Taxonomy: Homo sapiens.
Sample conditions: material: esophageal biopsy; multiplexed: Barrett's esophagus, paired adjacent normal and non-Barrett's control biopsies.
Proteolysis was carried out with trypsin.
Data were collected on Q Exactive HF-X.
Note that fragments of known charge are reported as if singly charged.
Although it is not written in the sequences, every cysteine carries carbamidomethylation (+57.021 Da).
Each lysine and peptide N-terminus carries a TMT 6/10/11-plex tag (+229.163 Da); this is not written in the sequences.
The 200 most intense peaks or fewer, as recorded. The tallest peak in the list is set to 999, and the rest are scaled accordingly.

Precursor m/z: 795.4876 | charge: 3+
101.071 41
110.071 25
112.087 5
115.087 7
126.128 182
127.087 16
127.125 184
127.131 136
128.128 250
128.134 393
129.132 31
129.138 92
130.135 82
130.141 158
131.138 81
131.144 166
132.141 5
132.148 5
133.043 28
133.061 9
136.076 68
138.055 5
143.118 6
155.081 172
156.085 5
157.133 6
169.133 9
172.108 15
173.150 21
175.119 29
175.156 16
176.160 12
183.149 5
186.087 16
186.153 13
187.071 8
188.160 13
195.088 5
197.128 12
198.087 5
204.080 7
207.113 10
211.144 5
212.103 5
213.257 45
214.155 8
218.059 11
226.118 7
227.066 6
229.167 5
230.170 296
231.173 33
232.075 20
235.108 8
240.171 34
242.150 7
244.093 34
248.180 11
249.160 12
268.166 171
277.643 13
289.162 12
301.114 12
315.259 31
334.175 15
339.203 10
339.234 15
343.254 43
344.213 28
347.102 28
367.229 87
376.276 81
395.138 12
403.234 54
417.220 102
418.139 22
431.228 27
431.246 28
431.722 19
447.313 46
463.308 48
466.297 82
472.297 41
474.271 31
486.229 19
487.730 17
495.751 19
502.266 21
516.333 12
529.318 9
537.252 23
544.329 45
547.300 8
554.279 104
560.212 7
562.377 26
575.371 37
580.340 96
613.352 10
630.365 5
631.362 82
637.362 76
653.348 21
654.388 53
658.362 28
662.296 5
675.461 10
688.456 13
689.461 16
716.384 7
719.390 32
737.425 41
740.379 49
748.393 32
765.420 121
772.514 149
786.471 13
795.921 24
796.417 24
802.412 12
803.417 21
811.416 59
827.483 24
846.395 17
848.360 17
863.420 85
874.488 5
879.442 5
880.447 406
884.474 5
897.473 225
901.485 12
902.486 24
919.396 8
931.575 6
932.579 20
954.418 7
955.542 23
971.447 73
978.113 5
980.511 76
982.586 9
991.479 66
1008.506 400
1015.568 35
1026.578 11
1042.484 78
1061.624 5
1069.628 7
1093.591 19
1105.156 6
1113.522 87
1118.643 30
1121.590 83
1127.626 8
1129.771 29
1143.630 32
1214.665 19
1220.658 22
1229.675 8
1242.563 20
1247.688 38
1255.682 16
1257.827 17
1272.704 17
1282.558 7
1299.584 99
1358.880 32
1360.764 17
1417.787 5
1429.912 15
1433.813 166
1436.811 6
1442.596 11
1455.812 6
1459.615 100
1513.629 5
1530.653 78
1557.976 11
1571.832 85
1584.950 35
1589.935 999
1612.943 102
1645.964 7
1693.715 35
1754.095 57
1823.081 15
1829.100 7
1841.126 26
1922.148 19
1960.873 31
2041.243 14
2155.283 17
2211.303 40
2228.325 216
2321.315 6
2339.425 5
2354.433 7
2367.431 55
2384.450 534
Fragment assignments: 101.071: imm(Q); 126.128: reporter; 127.125: reporter; 127.131: reporter; 128.128: reporter; 128.134: reporter; 129.132: reporter; 129.138: reporter; 130.135: reporter; 130.141: reporter; 131.138: reporter; 131.144: reporter; 132.141: reporter iso1; 132.148: reporter iso1; 230.170: whole tag; 231.173: whole tag iso1; 344.213: b1; 376.276: y1; 431.246: b2; 463.308: y2; 516.333: a3; 544.329: b3; 562.377: y3; 613.352: b4-H2O; 631.362: b4; 675.461: y4; 772.514: y5; 827.483: b6; 955.542: b7; 1026.578: b8; 1127.626: b9; 1129.771: y6; 1255.682: b10; 1257.827: y7; 1358.880: y8; 1429.912: y9; 1557.976: y10; 1584.950: a11; 1612.943: b11; 1754.095: y12; 1823.081: b13; 1841.126: y13; 1922.148: b14; 2041.243: y15; 2384.450: prec
Best candidate: NSLSPVQATQKPLVSK, 0.90
Modifications: only the fixed ones; Chemical formula: C98[13C]12H189N24[15N]3O30; Monoisotopic mass: 2383.4407 Da; Precursor error: +0.1 ppm; Intensity explained: 35%; Bonds covered: 14 of 15; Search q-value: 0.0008; Protein: Ladinin-1 (LAD1, O00515); Location: 120-135; Observed mass: 2383.441 Da; Stretches of unproven order: P5-V6